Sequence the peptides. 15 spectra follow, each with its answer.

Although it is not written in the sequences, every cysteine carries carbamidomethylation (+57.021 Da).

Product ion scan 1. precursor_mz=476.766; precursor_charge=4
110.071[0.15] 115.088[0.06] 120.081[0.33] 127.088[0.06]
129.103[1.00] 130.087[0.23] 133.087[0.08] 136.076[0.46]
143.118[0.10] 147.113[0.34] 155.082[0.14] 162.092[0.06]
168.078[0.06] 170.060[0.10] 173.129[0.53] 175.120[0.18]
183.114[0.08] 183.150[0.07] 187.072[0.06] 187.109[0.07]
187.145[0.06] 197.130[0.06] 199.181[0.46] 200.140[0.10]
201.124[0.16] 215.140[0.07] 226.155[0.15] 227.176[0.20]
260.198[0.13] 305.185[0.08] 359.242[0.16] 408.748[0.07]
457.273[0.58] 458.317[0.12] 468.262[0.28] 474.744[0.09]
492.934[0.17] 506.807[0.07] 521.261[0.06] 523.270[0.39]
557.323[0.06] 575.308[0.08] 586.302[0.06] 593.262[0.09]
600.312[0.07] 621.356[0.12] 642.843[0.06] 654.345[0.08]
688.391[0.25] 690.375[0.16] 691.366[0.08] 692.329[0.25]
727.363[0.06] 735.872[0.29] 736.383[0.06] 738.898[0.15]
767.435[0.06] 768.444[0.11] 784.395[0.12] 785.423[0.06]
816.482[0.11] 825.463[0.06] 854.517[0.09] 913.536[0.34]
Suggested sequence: VKGEYDVTVPKLEGELK
Probability correct: 99%
Explained intensity: 39%
Observed mass: 1903.035 Da
Order not shown by the fragments: V1-D6, V7-T8, E13-E15
Marked peaks:
129.10	y(1)-H2O
130.09	y(1)-NH3
136.08	Imm-Y
147.11	y(1)
260.20	y(2)
305.19	y(8)^3
408.75	y(7)^2
457.27	y(8)^2
506.81	y(9)^2
575.31	y(5)
654.35	int(PKLEGE)
688.39	y(6)
692.33	b(6)
816.48	y(7)
913.54	y(8)

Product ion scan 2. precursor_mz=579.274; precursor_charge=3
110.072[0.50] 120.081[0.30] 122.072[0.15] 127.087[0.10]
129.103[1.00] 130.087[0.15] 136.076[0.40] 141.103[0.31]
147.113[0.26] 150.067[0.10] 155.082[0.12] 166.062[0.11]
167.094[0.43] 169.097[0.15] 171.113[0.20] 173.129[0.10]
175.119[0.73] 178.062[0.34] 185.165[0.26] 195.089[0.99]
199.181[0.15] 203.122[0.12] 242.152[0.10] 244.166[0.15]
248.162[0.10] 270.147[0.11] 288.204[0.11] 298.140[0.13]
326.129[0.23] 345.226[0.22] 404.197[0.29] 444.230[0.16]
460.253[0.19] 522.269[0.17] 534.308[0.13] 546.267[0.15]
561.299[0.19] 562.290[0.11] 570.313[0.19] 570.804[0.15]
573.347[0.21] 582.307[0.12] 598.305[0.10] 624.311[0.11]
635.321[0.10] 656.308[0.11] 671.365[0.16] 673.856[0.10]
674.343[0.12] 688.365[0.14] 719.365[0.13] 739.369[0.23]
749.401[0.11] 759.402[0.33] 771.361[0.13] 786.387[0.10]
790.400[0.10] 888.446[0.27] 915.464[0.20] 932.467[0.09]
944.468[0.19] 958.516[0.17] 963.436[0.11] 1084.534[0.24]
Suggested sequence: GHM(+15.99)VGFKEDHYMLR
Probability correct: 95%
Explained intensity: 32%
Observed mass: 1734.800 Da
Order not shown by the fragments: G1-H2, M3-F6, E8-D9, Y11-M12
Marked peaks:
110.07	Imm-H
120.08	Imm-F
136.08	Imm-Y
167.09	a(2)
175.12	y(1)
195.09	b(2)
288.20	y(2)
546.27	y(8)^2
582.31	y(4)
719.37	y(5)
739.37	y(12)-CH4SO^2
771.36	y(12)^2
963.44	y(7)

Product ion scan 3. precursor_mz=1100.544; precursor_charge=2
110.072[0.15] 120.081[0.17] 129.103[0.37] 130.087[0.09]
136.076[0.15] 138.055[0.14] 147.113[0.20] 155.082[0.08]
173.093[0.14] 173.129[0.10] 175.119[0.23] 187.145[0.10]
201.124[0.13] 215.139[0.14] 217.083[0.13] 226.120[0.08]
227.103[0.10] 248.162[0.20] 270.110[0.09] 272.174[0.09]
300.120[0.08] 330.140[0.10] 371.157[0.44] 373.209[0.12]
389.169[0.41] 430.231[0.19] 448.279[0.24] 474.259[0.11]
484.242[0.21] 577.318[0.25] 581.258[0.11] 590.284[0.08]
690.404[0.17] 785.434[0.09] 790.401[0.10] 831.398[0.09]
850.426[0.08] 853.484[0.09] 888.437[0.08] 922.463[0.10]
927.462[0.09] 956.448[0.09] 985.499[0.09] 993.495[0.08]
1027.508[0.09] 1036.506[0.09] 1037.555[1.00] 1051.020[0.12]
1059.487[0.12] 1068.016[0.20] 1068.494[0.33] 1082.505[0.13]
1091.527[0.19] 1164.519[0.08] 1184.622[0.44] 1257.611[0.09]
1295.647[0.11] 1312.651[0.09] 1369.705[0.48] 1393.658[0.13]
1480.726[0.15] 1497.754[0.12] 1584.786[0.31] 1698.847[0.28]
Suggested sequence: ATDTINSQGQFPSYLETVTK
Probability correct: 99%
Explained intensity: 66%
Observed mass: 2199.073 Da
Order not shown by the fragments: A1-T2, D3-T4, G9-Q10, P12-Y14, T17-V18
Marked peaks:
120.08	Imm-F
129.10	y(1)-H2O
130.09	y(1)-NH3
136.08	Imm-Y
147.11	y(1)
155.08	b(2)-H2O
173.09	b(2)
173.13	int(TV-CO)
187.15	int(TI-CO)
201.12	int(TV)
215.14	int(TI)
217.08	int(TD)
248.16	y(2)
270.11	b(3)-H2O
330.14	int(NSQ)
371.16	b(4)-H2O
389.17	b(4)
448.28	y(4)
484.24	b(5)-H2O
577.32	y(5)
590.28	int(PSYLE)
690.40	y(6)
831.40	b(8)
1037.56	y(9)
1091.53	parent-H2O^2
1184.62	y(10)
1295.65	y(11)-NH3
1369.71	y(12)
1480.73	y(13)-NH3
1497.75	y(13)
1584.79	y(14)
1698.85	y(15)

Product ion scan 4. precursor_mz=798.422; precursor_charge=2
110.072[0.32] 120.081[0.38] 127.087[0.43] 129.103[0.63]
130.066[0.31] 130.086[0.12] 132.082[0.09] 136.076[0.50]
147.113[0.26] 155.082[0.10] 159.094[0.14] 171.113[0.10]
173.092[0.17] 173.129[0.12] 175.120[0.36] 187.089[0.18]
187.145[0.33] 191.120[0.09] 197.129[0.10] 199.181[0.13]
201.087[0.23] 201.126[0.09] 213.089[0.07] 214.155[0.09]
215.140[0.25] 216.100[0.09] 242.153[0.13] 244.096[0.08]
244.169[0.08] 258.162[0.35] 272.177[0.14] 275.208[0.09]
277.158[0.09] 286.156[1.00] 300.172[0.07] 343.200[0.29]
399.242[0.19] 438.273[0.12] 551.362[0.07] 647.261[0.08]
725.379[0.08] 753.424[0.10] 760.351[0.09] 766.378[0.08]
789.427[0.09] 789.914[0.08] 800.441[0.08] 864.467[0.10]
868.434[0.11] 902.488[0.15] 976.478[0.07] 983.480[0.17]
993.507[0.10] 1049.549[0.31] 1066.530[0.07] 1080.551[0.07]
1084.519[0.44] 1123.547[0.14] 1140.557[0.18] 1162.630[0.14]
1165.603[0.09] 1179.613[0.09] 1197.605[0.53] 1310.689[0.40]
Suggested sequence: VWILTDDSDIYKK
Probability correct: 99%
Explained intensity: 54%
Observed mass: 1594.829 Da
Order not shown by the fragments: V1-W2, S8-D9
Marked peaks:
129.10	y(1)-H2O
130.09	y(1)-NH3
136.08	Imm-Y
147.11	y(1)
159.09	Imm-W
187.15	int(LT-CO)
197.13	int(LT-H2O)
215.14	int(LT)
258.16	a(2)
272.18	int(WI-CO)
275.21	y(2)
277.16	int(IY)
286.16	b(2)
300.17	int(WI)
399.24	b(3)
438.27	y(3)
551.36	y(4)
725.38	b(12)^2
753.42	y(6)
789.43	parent-H2O^2
789.91	parent-NH3^2
868.43	y(7)
983.48	y(8)
1084.52	y(9)
1140.56	b(10)-H2O
1197.61	y(10)
1310.69	y(11)

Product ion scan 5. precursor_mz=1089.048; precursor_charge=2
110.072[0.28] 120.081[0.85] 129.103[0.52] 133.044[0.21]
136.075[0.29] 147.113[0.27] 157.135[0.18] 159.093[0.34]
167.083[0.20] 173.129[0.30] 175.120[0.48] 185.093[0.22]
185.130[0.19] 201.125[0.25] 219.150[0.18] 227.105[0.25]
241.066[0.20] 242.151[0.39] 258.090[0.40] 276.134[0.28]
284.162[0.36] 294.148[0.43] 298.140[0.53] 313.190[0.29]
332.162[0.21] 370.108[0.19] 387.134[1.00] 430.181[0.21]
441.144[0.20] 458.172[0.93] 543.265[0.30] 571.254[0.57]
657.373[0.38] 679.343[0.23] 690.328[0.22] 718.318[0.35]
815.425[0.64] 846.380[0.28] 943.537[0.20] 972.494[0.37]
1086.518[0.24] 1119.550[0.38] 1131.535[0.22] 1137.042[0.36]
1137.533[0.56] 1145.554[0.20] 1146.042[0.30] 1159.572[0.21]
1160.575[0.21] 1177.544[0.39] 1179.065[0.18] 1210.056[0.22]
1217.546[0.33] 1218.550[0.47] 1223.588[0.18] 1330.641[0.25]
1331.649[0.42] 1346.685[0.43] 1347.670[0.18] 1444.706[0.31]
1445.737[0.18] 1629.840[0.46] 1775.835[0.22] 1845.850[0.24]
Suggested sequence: VFWDPSVNLFGHVGSTTASR
Probability correct: 90%
Explained intensity: 24%
Observed mass: 2176.081 Da
Order not shown by the fragments: V1-D4, P5-S6, N8-L9, G11-V13, G14-S19
Marked peaks:
110.07	Imm-H
120.08	Imm-F
159.09	Imm-W
175.12	y(1)
219.15	a(2)
284.16	int(PSV)
679.34	y(7)
815.43	y(16)^2
972.49	y(10)
1119.55	y(11)
1346.69	y(13)
1445.74	y(14)
1629.84	y(16)

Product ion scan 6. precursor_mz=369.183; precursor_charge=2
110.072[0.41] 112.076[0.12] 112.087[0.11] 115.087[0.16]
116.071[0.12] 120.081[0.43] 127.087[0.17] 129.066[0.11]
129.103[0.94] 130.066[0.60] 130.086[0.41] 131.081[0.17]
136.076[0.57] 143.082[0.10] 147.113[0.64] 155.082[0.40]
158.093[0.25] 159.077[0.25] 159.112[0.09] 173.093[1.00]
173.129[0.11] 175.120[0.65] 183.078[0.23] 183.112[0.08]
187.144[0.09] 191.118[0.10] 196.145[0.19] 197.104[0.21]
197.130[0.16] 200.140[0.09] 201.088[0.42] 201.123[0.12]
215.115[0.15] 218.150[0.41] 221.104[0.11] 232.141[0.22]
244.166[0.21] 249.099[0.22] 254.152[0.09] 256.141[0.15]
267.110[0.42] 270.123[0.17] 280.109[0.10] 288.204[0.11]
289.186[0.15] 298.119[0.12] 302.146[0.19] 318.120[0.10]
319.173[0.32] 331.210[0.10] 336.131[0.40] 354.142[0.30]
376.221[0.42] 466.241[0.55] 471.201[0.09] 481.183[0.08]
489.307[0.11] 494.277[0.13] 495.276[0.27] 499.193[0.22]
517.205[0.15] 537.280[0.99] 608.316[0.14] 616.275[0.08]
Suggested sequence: AEAFSGR
Probability correct: 98%
Explained intensity: 33%
Observed mass: 736.351 Da
Order not shown by the fragments: A1-E2
Marked peaks:
112.09	Imm-R-NH3
120.08	Imm-F
158.09	y(1)-NH3
173.09	a(2)
175.12	y(1)
183.08	b(2)-H2O
201.09	b(2)
215.12	y(2)-NH3
232.14	y(2)
302.15	y(3)-NH3
319.17	y(3)
466.24	y(4)
537.28	y(5)

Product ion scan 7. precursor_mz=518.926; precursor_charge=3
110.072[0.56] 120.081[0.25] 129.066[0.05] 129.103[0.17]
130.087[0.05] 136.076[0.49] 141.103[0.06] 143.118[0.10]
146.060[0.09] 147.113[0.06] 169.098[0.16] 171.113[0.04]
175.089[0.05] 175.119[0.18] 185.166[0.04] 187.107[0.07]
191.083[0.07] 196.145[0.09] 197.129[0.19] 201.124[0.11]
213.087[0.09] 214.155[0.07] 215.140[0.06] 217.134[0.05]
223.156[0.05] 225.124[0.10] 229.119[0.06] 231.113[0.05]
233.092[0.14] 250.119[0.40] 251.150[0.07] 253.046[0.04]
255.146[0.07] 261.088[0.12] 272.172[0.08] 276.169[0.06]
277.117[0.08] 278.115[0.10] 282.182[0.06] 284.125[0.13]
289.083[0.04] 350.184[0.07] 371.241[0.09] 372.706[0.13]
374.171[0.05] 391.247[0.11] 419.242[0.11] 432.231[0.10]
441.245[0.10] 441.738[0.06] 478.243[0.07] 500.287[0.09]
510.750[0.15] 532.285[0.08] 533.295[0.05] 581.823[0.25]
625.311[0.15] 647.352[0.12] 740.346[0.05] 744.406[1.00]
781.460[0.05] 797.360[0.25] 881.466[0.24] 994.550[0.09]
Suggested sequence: NYDPALHPFEVPR
Probability correct: 90%
Explained intensity: 68%
Observed mass: 1553.756 Da
Order not shown by the fragments: N1-Y2
Marked peaks:
110.07	Imm-H
120.08	Imm-F
136.08	Imm-Y
141.10	int(PA-CO)
169.10	int(PA)
175.12	y(1)
197.13	int(VP)
201.12	int(EV-CO)
213.09	int(DP)
223.16	int(LH-CO)
229.12	int(EV)
250.12	a(2)
251.15	int(LH)
255.15	y(2)-NH3
261.09	b(2)-NH3
272.17	y(2)
277.12	int(FE)
278.12	b(2)
282.18	int(PAL)
284.13	int(DPA)
371.24	y(3)
372.71	y(6)^2
374.17	int(PFE)
419.24	int(PALH)
432.23	y(7)-H2O^2
500.29	y(4)
533.30	y(9)^2
581.82	y(10)^2
647.35	y(5)
744.41	y(6)
881.47	y(7)
994.55	y(8)

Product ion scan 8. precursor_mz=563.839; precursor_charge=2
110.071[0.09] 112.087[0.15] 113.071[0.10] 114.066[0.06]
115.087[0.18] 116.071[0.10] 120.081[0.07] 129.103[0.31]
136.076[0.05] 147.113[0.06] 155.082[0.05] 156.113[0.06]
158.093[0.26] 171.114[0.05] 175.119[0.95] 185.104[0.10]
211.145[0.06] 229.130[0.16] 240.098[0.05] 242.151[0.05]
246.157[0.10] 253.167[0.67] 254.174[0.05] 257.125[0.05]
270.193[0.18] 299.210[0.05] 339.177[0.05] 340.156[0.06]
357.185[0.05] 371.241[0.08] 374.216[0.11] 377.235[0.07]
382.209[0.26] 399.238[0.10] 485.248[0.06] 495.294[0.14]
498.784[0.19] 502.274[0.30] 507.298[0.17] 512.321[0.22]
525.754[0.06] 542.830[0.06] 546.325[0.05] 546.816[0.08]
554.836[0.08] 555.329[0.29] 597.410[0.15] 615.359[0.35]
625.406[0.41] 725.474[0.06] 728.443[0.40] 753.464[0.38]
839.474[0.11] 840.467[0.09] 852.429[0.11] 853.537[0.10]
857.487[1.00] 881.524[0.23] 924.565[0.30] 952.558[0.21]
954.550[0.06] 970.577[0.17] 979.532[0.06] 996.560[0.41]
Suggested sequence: IRELIQQAR
Probability correct: 99%
Explained intensity: 79%
Observed mass: 1125.663 Da
Order not shown by the fragments: none
Marked peaks:
112.09	Imm-R-NH3
158.09	y(1)-NH3
175.12	y(1)
229.13	y(2)-NH3
242.15	int(IQ)
246.16	y(2)
253.17	b(2)-NH3
257.13	int(QQ)
270.19	b(2)
357.19	y(3)-NH3
371.24	a(3)
374.22	y(3)
377.24	b(6)^2
382.21	b(3)-NH3
399.24	b(3)
485.25	y(4)-NH3
495.29	b(4)-NH3
498.78	y(8)-NH3^2
502.27	y(4)
507.30	y(8)^2
512.32	b(4)
554.84	parent-H2O^2
555.33	parent-NH3^2
597.41	a(5)
615.36	y(5)
625.41	b(5)
725.47	a(6)
728.44	y(6)
753.46	b(6)
839.47	y(7)-H2O
840.47	y(7)-NH3
857.49	y(7)
881.52	b(7)
924.57	a(8)
952.56	b(8)
996.56	y(8)-NH3

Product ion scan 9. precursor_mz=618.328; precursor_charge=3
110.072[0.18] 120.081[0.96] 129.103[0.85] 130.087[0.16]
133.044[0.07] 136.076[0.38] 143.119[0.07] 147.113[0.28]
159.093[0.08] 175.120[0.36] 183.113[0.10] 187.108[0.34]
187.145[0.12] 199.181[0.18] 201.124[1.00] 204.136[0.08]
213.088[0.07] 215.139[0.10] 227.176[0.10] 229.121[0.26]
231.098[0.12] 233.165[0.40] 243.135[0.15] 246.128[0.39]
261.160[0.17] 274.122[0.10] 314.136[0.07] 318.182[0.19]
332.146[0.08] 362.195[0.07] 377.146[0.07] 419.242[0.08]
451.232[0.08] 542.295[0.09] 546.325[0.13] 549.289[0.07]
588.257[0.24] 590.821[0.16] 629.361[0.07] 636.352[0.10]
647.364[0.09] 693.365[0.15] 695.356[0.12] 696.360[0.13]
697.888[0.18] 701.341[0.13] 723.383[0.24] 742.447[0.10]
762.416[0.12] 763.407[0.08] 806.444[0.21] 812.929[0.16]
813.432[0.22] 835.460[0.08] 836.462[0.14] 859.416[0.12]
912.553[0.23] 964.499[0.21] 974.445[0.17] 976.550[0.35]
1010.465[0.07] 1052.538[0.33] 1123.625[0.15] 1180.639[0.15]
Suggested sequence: DLTETLKSELSGKFER
Probability correct: 99%
Explained intensity: 40%
Observed mass: 1851.962 Da
Order not shown by the fragments: D1-L2, S8-E9, G12-K13, F14-E15
Marked peaks:
120.08	Imm-F
175.12	y(1)
201.12	a(2)
229.12	b(2)
314.14	int(TET-H2O)
332.15	int(TET)
362.20	y(6)^2
451.23	y(3)
542.30	y(14)^3
590.82	y(10)^2
636.35	y(5)
647.36	y(11)^2
693.37	b(13)-NH3^2
697.89	y(12)^2
723.38	y(6)
762.42	y(13)^2
812.93	y(14)^2
813.43	y(14)^2 iso1
836.46	y(7)
1052.54	y(9)
1180.64	y(10)

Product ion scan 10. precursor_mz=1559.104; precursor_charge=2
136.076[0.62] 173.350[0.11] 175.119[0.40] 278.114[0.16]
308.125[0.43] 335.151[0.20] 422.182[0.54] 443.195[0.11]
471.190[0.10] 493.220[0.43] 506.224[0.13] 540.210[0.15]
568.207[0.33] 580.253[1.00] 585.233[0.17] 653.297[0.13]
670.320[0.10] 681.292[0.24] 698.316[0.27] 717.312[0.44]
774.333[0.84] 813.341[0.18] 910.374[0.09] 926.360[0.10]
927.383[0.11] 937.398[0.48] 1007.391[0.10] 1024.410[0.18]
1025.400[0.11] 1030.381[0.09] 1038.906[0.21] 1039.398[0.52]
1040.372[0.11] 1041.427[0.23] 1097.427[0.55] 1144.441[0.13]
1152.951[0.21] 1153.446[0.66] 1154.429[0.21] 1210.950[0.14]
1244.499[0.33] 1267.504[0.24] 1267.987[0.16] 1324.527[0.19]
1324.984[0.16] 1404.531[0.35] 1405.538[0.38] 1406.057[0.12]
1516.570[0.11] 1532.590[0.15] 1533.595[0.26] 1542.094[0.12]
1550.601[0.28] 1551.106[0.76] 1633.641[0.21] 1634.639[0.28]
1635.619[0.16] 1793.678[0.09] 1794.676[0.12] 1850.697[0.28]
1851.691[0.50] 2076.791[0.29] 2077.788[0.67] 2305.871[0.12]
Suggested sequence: SGYYNLDGGNPEGCTQCFCYGHSASCR
Probability correct: 99%
Explained intensity: 78%
Observed mass: 3116.193 Da
Order not shown by the fragments: S1-Y3, P11-E12
Marked peaks:
136.08	Imm-Y
175.12	y(1)
278.11	int(YN)
308.13	b(3)
335.15	y(2)
422.18	y(3)
443.20	a(4)
471.19	b(4)
493.22	y(4)
506.22	int(YNLD)
568.21	b(5)-NH3
580.25	y(5)
585.23	b(5)
670.32	a(6)
681.29	b(6)-NH3
698.32	b(6)
717.31	y(6)
774.33	y(7)
813.34	b(7)
927.38	b(9)
937.40	y(8)
1024.41	b(10)-NH3
1030.38	y(17)-NH3^2
1038.91	y(17)^2
1041.43	b(10)
1097.43	y(9)
1152.95	y(20)^2
1244.50	y(10)
1404.53	y(11)
1405.54	y(24)^2
1532.59	y(12)
1533.60	y(12) iso1
1550.60	parent-NH3^2
1551.11	parent-NH3^2 iso1
1633.64	y(13)
1634.64	y(13) iso1
1793.68	y(14)
1794.68	y(14) iso1
1850.70	y(15)
1851.69	y(15) iso1
2076.79	y(17)
2077.79	y(17) iso1

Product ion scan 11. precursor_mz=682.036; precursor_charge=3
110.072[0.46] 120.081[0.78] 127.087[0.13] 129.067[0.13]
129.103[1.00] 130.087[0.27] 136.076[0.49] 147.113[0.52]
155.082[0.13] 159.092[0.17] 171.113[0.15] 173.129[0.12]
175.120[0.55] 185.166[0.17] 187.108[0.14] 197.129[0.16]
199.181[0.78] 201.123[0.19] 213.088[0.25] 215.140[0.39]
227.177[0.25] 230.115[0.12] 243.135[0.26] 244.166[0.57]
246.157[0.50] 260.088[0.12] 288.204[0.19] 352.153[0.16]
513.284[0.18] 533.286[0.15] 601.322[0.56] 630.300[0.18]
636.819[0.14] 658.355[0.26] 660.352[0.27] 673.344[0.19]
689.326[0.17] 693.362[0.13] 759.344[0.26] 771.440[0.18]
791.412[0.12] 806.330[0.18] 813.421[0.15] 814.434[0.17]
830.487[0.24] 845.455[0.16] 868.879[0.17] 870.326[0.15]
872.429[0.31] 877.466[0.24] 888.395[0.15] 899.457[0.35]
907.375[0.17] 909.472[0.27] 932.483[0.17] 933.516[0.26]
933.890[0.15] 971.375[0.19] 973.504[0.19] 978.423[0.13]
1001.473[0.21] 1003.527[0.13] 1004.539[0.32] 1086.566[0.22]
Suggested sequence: IIM(+15.99)EEVVKLEKDPDLEK
Probability correct: 90%
Explained intensity: 27%
Observed mass: 2043.086 Da
Order not shown by the fragments: M3-E4, E5-K8, E10-D12, P13-E16
Marked peaks:
129.10	y(1)-H2O
130.09	y(1)-NH3
147.11	y(1)
199.18	a(2)
227.18	b(2)
601.32	y(5)
771.44	y(13)^2
877.47	y(15)-CH4SO^2
909.47	y(15)^2
973.50	y(8)
1086.57	y(9)

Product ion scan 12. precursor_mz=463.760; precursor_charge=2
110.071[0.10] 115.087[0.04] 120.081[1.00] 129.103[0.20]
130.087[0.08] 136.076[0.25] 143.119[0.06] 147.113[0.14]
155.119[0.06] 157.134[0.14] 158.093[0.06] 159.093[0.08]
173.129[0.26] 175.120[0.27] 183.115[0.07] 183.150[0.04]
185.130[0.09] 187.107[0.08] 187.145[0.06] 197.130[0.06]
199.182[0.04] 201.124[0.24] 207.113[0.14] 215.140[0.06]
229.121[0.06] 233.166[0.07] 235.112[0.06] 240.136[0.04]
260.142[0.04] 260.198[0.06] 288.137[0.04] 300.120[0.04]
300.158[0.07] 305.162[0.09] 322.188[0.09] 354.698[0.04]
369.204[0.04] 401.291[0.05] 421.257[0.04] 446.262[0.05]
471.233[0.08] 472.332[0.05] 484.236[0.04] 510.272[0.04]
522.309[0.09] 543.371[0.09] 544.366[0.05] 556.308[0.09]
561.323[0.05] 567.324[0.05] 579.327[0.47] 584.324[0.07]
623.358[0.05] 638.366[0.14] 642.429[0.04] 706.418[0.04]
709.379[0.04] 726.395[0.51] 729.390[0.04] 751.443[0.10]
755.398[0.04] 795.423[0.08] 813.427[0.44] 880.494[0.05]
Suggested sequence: LSFGTVFR
Probability correct: 99%
Explained intensity: 52%
Observed mass: 925.505 Da
Order not shown by the fragments: none
Marked peaks:
120.08	Imm-F
158.09	y(1)-NH3
173.13	a(2)
175.12	y(1)
183.12	b(2)-H2O
201.12	b(2)
305.16	y(2)-NH3
322.19	y(2)
354.70	y(6)-H2O^2
421.26	y(3)
522.31	y(4)
579.33	y(5)
726.40	y(6)
795.42	y(7)-H2O
813.43	y(7)

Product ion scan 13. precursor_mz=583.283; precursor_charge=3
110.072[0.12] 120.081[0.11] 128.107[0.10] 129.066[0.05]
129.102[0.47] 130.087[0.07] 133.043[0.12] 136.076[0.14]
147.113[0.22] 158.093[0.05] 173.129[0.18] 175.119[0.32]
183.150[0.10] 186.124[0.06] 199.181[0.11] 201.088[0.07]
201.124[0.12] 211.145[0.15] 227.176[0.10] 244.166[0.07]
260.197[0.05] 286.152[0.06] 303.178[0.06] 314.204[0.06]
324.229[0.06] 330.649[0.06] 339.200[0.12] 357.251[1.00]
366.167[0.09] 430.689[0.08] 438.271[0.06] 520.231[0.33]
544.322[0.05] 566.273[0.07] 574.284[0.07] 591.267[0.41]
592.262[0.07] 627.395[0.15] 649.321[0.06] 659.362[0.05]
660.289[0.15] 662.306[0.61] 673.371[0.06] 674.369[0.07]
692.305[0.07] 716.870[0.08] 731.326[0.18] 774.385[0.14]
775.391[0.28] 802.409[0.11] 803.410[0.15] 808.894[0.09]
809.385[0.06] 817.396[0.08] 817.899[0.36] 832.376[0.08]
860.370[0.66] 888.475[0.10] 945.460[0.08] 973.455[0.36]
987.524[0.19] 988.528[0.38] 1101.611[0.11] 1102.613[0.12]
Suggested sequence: RCNTQAELLAAGCQR
Probability correct: 99%
Explained intensity: 40%
Observed mass: 1746.827 Da
Order not shown by the fragments: R1-Q5, G12-C13
Marked peaks:
133.04	Imm-C(cam)
158.09	y(1)-NH3
175.12	y(1)
286.15	y(2)-NH3
303.18	y(2)
330.65	b(5)^2
366.17	b(6)^2
430.69	b(7)^2
520.23	y(4)
591.27	y(5)
660.29	b(5)
662.31	y(6)
731.33	b(6)
775.39	y(7)
832.38	a(7)
860.37	b(7)
888.48	y(8)
945.46	a(8)
973.46	b(8)

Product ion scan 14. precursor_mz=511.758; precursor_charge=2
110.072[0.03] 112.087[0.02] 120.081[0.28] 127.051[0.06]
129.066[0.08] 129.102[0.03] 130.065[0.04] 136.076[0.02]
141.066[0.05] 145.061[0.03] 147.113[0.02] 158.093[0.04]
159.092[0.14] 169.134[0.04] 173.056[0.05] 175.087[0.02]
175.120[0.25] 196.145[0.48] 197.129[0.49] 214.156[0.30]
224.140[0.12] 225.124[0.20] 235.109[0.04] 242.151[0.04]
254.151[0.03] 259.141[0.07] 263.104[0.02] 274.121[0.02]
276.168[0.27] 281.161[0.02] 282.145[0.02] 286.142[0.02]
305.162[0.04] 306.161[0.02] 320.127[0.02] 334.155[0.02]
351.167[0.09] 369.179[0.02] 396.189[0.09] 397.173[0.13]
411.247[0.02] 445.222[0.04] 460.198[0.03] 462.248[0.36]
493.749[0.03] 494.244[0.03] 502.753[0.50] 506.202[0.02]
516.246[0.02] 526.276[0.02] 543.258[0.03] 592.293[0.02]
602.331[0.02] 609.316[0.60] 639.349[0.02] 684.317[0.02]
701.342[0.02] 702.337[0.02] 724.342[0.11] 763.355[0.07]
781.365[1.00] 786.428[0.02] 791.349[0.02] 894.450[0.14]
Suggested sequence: QLGDFWTR
Probability correct: 99%
Explained intensity: 74%
Observed mass: 1021.501 Da
Order not shown by the fragments: none
Marked peaks:
112.09	Imm-R-NH3
120.08	Imm-F
145.06	int(GD-CO)
158.09	y(1)-NH3
159.09	Imm-W
173.06	int(GD)
175.12	y(1)
214.16	a(2)
224.14	b(2)-H2O
225.12	b(2)-NH3
235.11	int(DF-CO)
242.15	b(2)
259.14	y(2)-NH3
263.10	int(DF)
276.17	y(2)
281.16	b(3)-H2O
282.15	b(3)-NH3
286.14	int(LGD)
305.16	y(4)^2
306.16	int(FW-CO)
320.13	int(GDF)
334.16	int(FW)
396.19	b(4)-H2O
397.17	b(4)-NH3
445.22	y(3)-NH3
462.25	y(3)
502.75	parent-H2O^2
506.20	int(GDFW)
543.26	b(5)-H2O
592.29	y(4)-NH3
609.32	y(4)
724.34	y(5)
763.36	y(6)-H2O
781.37	y(6)
894.45	y(7)

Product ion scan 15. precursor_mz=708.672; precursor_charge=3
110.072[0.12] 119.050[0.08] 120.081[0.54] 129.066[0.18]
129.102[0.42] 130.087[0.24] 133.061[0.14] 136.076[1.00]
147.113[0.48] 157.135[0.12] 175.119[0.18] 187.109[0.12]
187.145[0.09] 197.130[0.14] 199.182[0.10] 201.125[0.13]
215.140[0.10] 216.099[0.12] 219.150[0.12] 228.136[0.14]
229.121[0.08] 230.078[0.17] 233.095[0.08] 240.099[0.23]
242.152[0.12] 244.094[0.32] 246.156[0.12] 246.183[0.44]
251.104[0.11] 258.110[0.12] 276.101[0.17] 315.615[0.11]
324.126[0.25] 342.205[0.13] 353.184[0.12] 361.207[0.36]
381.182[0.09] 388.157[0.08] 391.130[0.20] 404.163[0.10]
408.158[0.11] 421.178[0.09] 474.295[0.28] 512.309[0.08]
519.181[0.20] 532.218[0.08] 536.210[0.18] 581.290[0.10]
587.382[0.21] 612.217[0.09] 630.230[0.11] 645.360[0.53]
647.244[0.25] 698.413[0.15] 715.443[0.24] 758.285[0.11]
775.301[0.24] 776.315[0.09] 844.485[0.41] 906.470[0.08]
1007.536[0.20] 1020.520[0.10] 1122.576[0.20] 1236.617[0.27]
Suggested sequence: DQM(+15.99)QQQLNDYEQLLDVK
Probability correct: 99%
Explained intensity: 64%
Observed mass: 2122.994 Da
Order not shown by the fragments: D1-Q2
Marked peaks:
129.10	y(1)-H2O
130.09	y(1)-NH3
136.08	Imm-Y
147.11	y(1)
201.13	int(LD-CO)
216.10	a(2)
228.14	int(LN)
229.12	int(LD)
230.08	int(ND)
240.10	int(EQ-H2O)
242.15	int(QL)
244.09	b(2)
246.18	y(2)
258.11	int(EQ)
276.10	int(QM(+15.99))
342.21	int(LLD)
361.21	y(3)
391.13	b(3)
404.16	int(QM(+15.99)Q)
474.30	y(4)
519.18	b(4)
532.22	int(QM(+15.99)QQ)
587.38	y(5)
630.23	b(5)-NH3
647.24	b(5)
698.41	y(6)-NH3
715.44	y(6)
758.29	b(6)-NH3
775.30	b(6)
844.49	y(7)
1007.54	y(8)
1122.58	y(9)
1236.62	y(10)

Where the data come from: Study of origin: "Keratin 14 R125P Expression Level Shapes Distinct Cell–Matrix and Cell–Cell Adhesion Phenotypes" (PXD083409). In terms of species, the sample is from Homo sapiens. The sample was digested using trypsin. MS instrument: Q Exactive HF.